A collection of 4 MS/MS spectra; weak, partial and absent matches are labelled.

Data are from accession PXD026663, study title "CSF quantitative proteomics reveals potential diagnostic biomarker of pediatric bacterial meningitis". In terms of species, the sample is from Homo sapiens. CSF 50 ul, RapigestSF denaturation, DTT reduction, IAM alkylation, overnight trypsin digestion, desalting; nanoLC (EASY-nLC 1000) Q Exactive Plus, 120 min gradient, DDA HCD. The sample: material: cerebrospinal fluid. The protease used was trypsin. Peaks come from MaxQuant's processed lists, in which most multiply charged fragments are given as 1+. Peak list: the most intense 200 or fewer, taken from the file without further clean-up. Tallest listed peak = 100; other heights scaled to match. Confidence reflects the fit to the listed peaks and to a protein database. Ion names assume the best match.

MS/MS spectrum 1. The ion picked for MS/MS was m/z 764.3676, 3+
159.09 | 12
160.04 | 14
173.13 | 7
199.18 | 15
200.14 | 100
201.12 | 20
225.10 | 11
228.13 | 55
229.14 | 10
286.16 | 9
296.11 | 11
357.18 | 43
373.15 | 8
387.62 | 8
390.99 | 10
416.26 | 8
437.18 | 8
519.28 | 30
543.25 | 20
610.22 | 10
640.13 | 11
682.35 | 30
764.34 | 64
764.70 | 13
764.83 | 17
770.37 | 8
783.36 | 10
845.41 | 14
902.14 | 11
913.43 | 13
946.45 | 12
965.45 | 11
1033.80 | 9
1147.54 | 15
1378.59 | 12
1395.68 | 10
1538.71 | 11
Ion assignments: 519.28 y5, 682.35 y6 +Y, 845.41 y7 +Y, 946.45 y8 +T, 1147.54 y11 +GGS, 1378.59 y14 +SGS, 228.13 b2 +[+57.0215]-GL, 357.18 b3 +E, 543.25 b4 +W, 200.14 a2, 173.13 int(IS-CO), 201.12 int(IS), 286.16 int(WV), 159.09 W immonium, 229.14 b2 M+1
What it could be:
1. [+57.0215]-GLEWVSAISGSGGSTYYADSVK (toss-up, 40%)
Observed mass: 2290.081 Da

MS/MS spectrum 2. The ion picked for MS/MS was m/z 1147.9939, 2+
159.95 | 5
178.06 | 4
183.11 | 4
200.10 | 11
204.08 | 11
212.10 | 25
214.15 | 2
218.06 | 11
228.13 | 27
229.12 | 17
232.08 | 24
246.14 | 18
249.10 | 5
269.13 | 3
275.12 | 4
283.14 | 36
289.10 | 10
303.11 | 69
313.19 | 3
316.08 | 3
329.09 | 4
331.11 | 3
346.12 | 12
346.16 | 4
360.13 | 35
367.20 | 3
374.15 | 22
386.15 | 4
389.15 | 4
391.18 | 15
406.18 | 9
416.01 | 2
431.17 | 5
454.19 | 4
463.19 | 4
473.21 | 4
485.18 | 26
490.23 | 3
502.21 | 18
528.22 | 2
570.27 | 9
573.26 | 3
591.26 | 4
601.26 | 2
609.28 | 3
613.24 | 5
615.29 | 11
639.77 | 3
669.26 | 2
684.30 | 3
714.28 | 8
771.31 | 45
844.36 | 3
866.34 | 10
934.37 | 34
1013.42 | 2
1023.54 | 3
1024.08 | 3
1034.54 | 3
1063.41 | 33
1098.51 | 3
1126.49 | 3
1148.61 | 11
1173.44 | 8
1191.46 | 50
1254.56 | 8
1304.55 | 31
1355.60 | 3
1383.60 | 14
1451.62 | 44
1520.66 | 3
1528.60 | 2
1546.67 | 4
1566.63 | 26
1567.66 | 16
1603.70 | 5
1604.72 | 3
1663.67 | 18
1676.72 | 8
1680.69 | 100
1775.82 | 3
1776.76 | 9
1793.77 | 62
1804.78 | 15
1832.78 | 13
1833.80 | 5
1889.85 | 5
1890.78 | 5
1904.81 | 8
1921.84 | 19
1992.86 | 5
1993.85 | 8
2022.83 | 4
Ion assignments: 246.14 y2 +QV, 406.18 y3 +C[+57.0215], 463.19 y4 +G, 591.26 y5 +Q, 1063.41 y9, 1191.46 y10 +Q, 1304.55 y11 +L, 1451.62 y12 +F, 1566.63 y13 +D, 1680.69 y14 +N, 1793.77 y15 +L, 1921.84 y16 +Q, 1992.86 y17 +A, 303.11 b3 +AAC[+57.0215], 374.15 b4 +A, 502.21 b5 +Q, 615.29 b6 +L, 844.36 b8 +ND, 1383.60 b12, 1546.67 b13 +Y, 1603.70 b14 +G, 1832.78 b16 +TQ, 228.13 y2-H2O, 229.12 y2-NH3, 389.15 y3-NH3, 1173.44 y10-H2O, 1663.67 y14-NH3, 1776.76 y15-NH3, 1904.81 y16-NH3, 485.18 b5-NH3, 275.12 a3, 346.16 a4, 1355.60 a12, 1804.78 a16, 200.10 int(AQ), 204.08 int(AC[+57.0215]-CO), 218.06 int(GC[+57.0215]), 232.08 int(AC[+57.0215]), 289.10 int(C[+57.0215]Q), 313.19 int(AQL), 346.12 int(QGC[+57.0215]), 360.13 int(C[+57.0215]AQ), 431.17 int(AC[+57.0215]AQ), 490.23 int(LNDF), 1833.80 b16 M+1, 1993.85 y17 M+1
What it could be:
1. AAC[+57.0215]AQLNDFLQEYGTQGC[+57.0215]QV + a sodium ion in place of a proton (+21.982 Da) (site open) (very likely, 90%)
Observed mass: 2293.973 Da

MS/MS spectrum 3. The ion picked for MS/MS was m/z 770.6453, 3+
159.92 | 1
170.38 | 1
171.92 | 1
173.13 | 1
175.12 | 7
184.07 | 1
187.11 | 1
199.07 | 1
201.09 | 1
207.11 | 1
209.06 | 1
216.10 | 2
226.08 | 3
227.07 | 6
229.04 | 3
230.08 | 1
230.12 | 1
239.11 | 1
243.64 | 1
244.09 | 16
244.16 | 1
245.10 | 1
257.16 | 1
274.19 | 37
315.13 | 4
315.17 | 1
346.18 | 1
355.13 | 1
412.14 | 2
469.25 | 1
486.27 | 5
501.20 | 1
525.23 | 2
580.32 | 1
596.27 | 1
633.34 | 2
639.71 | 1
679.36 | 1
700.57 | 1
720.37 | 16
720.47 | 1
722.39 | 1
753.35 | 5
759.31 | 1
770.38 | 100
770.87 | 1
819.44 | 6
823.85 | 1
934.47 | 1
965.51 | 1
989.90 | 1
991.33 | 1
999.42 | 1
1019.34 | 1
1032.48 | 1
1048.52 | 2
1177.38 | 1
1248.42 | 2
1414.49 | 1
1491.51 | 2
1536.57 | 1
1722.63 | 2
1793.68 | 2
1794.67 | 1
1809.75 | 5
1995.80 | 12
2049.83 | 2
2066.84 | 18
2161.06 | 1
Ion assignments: 175.12 y1 +R, 274.19 y2 +V, 486.27 y4 +PD, 243.64 y4^2+, 633.34 y5 +F, 720.37 y6 +S, 819.44 y7 +V, 934.47 y8 +D, 1048.52 y9 +N, 759.31 y13^2+, 823.85 y14^2+ +E, 1809.75 y15 +Y, 1995.80 y17 +GE, 2066.84 y18 +A, 244.09 b2 +DQ, 315.13 b3 +A, 501.20 b5 +GE, 1491.51 b13, 257.16 y2-NH3, 469.25 y4-NH3, 989.90 y17-NH3^2+, 2049.83 y18-NH3, 226.08 b2-H2O, 227.07 b2-NH3, 355.13 b4-NH3, 216.10 a2, 187.11 int(VS), 230.08 int(ND), 245.10 b2 M+1
What it could be:
1. DQAGEYEC[+57.0215]SAENDVSFPDVR plus a sodium ion in place of a proton (+21.982 Da), site not determined (very likely, 90%)
From protein: Neuronal growth regulator 1 (NEGR1, Q7Z3B1); Position in protein: 196-215; Observed mass: 2308.914 Da

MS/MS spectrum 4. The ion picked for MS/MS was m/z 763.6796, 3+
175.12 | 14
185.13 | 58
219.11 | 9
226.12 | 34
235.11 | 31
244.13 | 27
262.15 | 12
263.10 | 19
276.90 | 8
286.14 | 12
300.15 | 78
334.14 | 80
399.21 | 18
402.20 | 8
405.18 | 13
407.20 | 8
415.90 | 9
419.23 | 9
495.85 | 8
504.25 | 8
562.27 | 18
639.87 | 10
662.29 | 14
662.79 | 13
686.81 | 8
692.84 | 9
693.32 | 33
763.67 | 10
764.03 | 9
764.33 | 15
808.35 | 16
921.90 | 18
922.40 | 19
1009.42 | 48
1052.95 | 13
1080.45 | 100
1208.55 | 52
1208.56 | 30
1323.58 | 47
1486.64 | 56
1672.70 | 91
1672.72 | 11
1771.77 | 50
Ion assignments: 175.12 y1 +R, 262.15 y2 +S, 399.21 y3 +H, 562.27 y4 +Y, 693.32 y5 +M, 808.35 y6 +D, 922.40 y7 +N, 1009.42 y8 +S, 1080.45 y9 +A, 1208.55 y10 +K, 1323.58 y11 +N[+0.9840], 662.29 y11^2+, 1486.64 y12 +Y, 1672.70 y14 +GE, 1771.77 y15 +V, 921.90 y16^2+ +A, 1052.95 y18^2+ +DF, 185.13 b2 +AL, 300.15 b3 +D, 763.67 parent^3+, 219.11 int(FA), 235.11 int(DF-CO), 244.13 int(N[+0.9840]K), 263.10 int(DF), 286.14 int(VGE), 334.14 int(DFA), 662.79 y11^2+ M+1
What it could be:
1. ALDFAVGEYN[+0.9840]KASNDMYHSR (near certain, 98%)
Calculated monoisotopic mass: 2288.0168 Da; Intensity explained: 83%; Backbone bonds with an ion: 17 of 19; From protein: Cystatin-C (CST3, P01034); Position in protein: 52-71; Observed mass: 2288.017 Da